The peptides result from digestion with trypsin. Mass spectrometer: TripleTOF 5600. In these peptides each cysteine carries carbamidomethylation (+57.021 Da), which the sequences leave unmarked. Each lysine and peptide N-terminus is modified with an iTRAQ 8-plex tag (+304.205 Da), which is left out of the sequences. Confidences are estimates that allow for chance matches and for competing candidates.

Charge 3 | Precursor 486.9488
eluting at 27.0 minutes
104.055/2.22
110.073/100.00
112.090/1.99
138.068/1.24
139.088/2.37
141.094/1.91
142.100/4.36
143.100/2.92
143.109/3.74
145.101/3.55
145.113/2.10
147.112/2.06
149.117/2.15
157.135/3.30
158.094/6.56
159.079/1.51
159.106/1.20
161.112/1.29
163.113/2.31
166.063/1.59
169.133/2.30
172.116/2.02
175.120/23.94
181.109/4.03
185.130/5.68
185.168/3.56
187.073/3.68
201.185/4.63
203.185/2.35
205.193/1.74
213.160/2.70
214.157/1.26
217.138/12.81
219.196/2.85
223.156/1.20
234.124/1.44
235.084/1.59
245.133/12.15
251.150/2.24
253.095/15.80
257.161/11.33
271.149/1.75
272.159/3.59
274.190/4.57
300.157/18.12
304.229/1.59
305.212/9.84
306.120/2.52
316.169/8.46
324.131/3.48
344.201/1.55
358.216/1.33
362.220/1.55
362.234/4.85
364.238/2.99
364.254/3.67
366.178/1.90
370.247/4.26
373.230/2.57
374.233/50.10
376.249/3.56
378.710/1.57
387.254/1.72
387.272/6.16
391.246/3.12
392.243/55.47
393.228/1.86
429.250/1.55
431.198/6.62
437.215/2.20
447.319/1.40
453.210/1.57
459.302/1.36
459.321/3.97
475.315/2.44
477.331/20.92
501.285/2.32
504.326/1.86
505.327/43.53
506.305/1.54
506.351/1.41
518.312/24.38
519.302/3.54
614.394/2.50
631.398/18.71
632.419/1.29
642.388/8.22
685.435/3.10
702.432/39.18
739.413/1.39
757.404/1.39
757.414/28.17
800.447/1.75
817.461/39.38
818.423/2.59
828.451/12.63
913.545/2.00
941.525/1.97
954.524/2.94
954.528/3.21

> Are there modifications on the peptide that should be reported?
None to report.

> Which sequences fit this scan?
SLHDAIMIVR
Certainty: very high

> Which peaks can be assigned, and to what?
110.073 is immonium H; 392.243 is b1; 505.327 is b2; 817.461 is y7; 702.432 is y6; 757.414 is b4; 518.312 is y4; 175.120 is y1; 477.331 is a2; 631.398 is y5; 300.157 is internal DAI; 253.095 is internal HD; 217.138 is internal IM-CO; 828.451 is b5; 245.133 is internal IM; 257.161 is y2-NH3; 305.212 is intact tag; 316.169 is internal AIM; 642.388 is b3; 431.198 is internal DAIM; 158.094 is y1-NH3; 387.272 is y3; 185.130 is internal AI; 274.190 is y2; 370.247 is y3-NH3; 187.073 is internal DA; 364.254 is a1; 324.131 is internal HDA; 157.135 is internal AI-CO; 954.524 is y8; 213.160 is internal IV; 614.394 is a3; 501.285 is y4-NH3; 251.150 is y4-NH3^2+; 104.055 is immonium M; 437.215 is internal LHDA; 913.545 is a6; 941.525 is b6; 366.178 is internal LHD; 800.447 is y7-NH3; 344.201 is internal MIV; 429.250 is internal AIMI; 739.413 is b4-H2O; 358.216 is internal IMI

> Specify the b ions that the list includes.
b1, b2, b3, b4, b5 and b6.

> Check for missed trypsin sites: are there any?
Missed cleavages: none.

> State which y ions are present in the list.
y1, y2, y3, y4, y5, y6, y7 and y8.